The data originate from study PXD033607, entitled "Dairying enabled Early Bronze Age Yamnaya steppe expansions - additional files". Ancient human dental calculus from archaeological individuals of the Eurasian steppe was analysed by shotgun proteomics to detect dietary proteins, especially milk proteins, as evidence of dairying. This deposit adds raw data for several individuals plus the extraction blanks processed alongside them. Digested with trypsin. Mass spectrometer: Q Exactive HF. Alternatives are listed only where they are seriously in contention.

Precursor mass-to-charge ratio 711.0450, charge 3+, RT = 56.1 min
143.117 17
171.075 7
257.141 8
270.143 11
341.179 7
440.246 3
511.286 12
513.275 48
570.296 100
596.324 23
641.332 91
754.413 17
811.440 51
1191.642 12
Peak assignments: 143.117 -> a2, 171.075 -> int(P(+15.99)G), 257.141 -> y5^2, 270.143 -> int(P(+15.99)GV), 341.179 -> b4, 440.246 -> b5, 511.286 -> b6, 513.275 -> y5, 570.296 -> y6, 596.324 -> y13^2, 641.332 -> y7, 1191.642 -> y13
Interpretation: GIP(+15.99)GVAGSVGEP(+15.99)GPIGIAGPP(+15.99)GAR, doubtful, 35%